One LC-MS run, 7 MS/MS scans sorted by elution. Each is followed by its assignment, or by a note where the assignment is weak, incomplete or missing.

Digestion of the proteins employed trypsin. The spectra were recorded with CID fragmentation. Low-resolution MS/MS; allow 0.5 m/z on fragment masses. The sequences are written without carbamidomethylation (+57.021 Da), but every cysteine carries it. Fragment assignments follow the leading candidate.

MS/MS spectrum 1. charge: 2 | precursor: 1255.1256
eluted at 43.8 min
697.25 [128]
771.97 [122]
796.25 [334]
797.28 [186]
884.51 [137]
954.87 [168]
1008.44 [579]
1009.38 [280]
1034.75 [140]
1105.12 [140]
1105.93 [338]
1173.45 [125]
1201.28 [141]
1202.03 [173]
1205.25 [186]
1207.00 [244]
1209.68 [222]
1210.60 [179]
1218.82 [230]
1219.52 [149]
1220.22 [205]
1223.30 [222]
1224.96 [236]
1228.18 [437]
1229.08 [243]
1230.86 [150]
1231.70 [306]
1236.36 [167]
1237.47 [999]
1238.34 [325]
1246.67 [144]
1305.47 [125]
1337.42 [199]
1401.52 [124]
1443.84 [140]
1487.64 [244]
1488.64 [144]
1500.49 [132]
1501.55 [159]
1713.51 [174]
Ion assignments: 697.25 y6 | 796.25 y7 +V | 1008.44 y9 +PD | 1487.64 y13 | 1209.68 b11 | 1337.42 b12 +Q | 1500.49 b13 +Y | 1009.38 y9 13C | 1210.60 b11 13C | 1488.64 y13 13C
First choice: NVIIWGNHSSTQYPDVNHATVR picked at isotope +1
Confidence: 0.90
Modified residues: none | Neutral mass: 2508.237 Da (M+1 peak) | Order taken from the database: N1-S9, S10-T11, P14-D15, N17-R22

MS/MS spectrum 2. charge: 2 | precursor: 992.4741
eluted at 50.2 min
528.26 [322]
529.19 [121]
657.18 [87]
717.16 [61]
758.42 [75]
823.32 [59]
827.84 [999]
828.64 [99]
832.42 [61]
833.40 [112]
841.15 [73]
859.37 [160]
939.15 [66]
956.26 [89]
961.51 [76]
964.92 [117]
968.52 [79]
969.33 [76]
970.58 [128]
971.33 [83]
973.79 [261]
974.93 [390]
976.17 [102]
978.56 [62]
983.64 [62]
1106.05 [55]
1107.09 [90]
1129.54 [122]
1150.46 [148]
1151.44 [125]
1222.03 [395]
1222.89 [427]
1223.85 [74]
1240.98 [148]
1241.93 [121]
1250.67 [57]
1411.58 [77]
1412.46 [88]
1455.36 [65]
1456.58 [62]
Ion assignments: 528.26 y5 | 657.18 y6 +E | 758.42 y7 +T | 859.37 y8 +T | 1150.46 y10 +YQ | 1411.58 y12 +NF | 833.40 b7 | 529.19 y5 13C | 1151.44 y10 13C
First choice: LEDDVNFYQTTEPNVAK picked at isotope +1
Confidence: 0.90
Modified residues: none | Neutral mass: 1982.934 Da (M+1 peak) | Order taken from the database: L1-V5, N6-F7, Y8-Q9, P13-K17

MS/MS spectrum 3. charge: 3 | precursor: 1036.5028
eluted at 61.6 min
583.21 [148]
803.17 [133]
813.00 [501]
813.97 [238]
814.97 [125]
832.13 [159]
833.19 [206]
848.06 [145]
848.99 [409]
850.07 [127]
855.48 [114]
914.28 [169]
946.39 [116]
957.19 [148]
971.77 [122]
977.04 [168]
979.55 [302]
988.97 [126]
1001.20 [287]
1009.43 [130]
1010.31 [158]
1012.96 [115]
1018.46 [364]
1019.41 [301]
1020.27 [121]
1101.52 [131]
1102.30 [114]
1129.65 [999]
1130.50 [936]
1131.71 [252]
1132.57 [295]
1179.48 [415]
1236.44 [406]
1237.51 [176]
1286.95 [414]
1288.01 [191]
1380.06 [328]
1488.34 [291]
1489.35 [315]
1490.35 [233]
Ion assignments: 813.00 y14^2 | 1101.52 y20^2 | 1129.65 y21^2 +G | 1179.48 y22^2 +V | 1236.44 y23^2 +N | 1286.95 y24^2 +T | 1380.06 y26^2 +DA | 1132.57 b11-18
First choice: YGQDATNVGDEGGFAPNIQENKEGLELLK picked at isotope +1
Confidence: 0.20
Lower-ranked matches: YGQDATNVGDEGGFAPN[+0.9840]IQENKEGLELLK (0.15); YGQDATNVGDEGGFAPNIQEN[+0.9840]KEGLELLK (0.15); YGQDATN[+0.9840]VGDEGGFAPNIQENKEGLELLK (0.10); something else (0.40)
Neutral mass: 3106.487 Da (M+1 peak)

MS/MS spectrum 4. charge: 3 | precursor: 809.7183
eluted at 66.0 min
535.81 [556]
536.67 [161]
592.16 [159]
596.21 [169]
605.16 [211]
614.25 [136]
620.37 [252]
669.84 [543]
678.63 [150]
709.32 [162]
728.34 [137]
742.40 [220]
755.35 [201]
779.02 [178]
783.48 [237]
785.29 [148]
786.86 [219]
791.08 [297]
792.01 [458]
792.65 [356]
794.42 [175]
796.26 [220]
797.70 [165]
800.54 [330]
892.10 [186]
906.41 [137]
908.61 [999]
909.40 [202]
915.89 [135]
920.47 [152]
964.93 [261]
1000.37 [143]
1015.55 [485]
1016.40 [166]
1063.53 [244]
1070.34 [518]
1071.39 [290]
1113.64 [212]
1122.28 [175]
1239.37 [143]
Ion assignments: 1070.34 y10 | 535.81 y10^2 | 669.84 b13-18^2 | 1071.39 y10 13C
First choice: TGYTGEDGFEISVPNENAVDLAK picked at isotope +1
Confidence: 0.60
Lower-ranked matches: something else (0.40)
Neutral mass: 2426.133 Da (M+1 peak)

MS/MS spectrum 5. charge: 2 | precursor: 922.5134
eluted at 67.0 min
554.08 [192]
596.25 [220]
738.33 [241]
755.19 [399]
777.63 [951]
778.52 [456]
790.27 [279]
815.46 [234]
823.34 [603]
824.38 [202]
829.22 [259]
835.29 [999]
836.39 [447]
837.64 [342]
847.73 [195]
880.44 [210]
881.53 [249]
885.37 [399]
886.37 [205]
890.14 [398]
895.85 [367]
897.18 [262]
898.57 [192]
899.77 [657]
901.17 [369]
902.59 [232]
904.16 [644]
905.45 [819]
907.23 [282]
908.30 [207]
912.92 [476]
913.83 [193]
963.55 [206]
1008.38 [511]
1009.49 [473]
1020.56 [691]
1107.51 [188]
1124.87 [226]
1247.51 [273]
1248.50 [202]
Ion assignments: 738.33 y6 | 835.29 y7 +P | 963.55 y8 +Q | 1020.56 y9 +G | 1247.51 y12 +GGI | 596.25 b7 | 823.34 b10 +GGI | 880.44 b11 +G | 1008.38 b12 +Q | 912.92 p-18^2 | 824.38 b10 13C | 836.39 y7 13C | 1248.50 y12 13C
First choice: VAILGAAGGIGQPLSMLM[+15.9949]K picked at isotope +1
Confidence: 0.70
Lower-ranked matches: something else (0.30)
Neutral mass: 1843.012 Da (M+1 peak)

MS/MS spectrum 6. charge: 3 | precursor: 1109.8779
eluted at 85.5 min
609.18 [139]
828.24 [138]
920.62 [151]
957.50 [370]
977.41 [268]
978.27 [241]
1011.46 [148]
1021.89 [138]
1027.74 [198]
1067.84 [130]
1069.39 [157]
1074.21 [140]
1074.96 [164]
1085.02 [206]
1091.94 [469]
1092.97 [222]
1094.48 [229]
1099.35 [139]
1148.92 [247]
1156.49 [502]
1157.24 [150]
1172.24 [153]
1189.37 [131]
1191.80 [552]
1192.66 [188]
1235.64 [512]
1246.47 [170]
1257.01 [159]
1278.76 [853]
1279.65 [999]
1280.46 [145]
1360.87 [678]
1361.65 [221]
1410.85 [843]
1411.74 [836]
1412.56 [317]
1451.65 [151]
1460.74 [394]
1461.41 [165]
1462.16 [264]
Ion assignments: 828.24 y15^2 | 920.62 y17^2 +NA | 977.41 y18^2 +N | 1091.94 y20^2 +EV | 1156.49 y21^2 +E | 1191.80 y22^2 +A | 1278.76 y24^2 +SS | 1410.85 y26^2 +TY | 609.18 b6
First choice: GFGFVTYSSAEEVNNAIESLDGVDLN[+0.9840]GRPIR
Confidence: 0.65
Lower-ranked matches: something else (0.35)
Neutral mass: 3326.612 Da

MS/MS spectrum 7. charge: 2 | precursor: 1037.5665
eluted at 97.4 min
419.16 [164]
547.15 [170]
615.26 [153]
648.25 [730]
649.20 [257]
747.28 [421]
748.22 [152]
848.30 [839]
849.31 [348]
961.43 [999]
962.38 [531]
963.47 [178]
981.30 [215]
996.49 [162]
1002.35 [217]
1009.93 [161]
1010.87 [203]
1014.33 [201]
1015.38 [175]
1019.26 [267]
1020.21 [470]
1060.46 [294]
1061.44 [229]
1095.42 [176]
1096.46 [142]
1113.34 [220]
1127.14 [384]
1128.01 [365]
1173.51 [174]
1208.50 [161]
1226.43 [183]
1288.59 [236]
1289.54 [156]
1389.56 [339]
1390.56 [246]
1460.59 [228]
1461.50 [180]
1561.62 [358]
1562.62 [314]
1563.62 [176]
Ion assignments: 419.16 y3 +MLR | 547.15 y4 +Q | 648.25 y5 +T | 747.28 y6 +V | 848.30 y7 +T | 961.43 y8 +L | 1060.46 y9 +V | 1173.51 y10 +L | 1288.59 y11 +D | 1389.56 y12 +T | 1460.59 y13 +A | 1561.62 y14 +T | 1014.33 b10 | 1113.34 b11 +V | 1226.43 b12 +L | 1095.42 b11-18 | 1208.50 b12-18 | 649.20 y5 13C | 748.22 y6 13C | 849.31 y7 13C | 962.38 y8 13C | 1061.44 y9 13C | 1096.46 b11-18 13C | 1289.54 y11 13C | 1390.56 y12 13C | 1461.50 y13 13C | 1562.62 y14 13C
First choice: LQN[+0.9840]GVTATDLVLTVTQMLR
Confidence: 0.85
Lower-ranked matches: LQ[+0.9840]NGVTATDLVLTVTQMLR (0.05)
Modified residues: deamidation on N3 | Neutral mass: 2073.118 Da | Order taken from the database: L1-V5, M17-R19